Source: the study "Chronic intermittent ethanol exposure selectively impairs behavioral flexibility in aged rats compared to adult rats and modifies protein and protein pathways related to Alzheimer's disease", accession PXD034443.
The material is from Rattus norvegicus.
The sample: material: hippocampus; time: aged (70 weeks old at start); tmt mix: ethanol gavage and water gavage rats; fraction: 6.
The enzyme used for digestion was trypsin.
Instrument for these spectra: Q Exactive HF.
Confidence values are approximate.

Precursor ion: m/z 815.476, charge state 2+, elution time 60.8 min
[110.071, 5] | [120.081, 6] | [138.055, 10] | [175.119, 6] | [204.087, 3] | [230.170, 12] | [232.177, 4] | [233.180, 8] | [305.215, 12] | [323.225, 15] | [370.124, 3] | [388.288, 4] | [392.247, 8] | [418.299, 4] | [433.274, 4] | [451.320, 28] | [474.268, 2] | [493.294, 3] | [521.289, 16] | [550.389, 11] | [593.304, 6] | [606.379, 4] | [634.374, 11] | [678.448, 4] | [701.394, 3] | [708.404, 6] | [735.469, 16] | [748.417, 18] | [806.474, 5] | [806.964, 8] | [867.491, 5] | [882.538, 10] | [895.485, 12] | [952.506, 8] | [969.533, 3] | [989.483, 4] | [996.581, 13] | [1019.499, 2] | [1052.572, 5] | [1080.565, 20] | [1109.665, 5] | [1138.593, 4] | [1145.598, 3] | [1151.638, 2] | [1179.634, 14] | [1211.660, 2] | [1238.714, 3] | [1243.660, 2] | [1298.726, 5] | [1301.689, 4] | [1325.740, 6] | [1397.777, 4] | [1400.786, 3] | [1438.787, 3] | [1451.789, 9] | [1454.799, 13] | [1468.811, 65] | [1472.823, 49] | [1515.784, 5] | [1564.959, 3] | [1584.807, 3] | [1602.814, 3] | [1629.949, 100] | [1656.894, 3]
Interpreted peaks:
- y1 +K[+304.2071], 451.320
- y2 +V, 550.389
- y3 +Q, 678.448
- y4 +G, 735.469
- y5 +F, 882.538
- y6 +N, 996.581
- y7 +I, 1109.665
- y8 +E, 1238.714
- b1 +[+304.2071]-S, 392.247
- b2 +E, 521.289
- b3 +I, 634.374
- b4 +N, 748.417
- b5 +F, 895.485
- b6 +G, 952.506
- b7 +Q, 1080.565
- b8 +V, 1179.634
- a2, 493.294
- a3, 606.379
- a5, 867.491
- a7, 1052.572
- a8, 1151.638
- parent-H2O++, 806.474
- parent-NH3++, 806.964
- parent, 1629.949
- imm(F), 120.081
- whole tag, 305.215
Suggested sequence: [+304.2071]-SEINFGQVK[+304.2071]
Confidence: 99%
Modified residues: a TMTpro tag on the N-terminus and a TMTpro tag on K9
Calculated mass: 1628.9383 Da
Share of listed intensity explained: 54%
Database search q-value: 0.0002
From protein: Mitogen-activated protein kinase kinase kinase kinase 3 (Map4k3, Q924I2)
Location: 329-337
Residues whose order the peaks leave open: none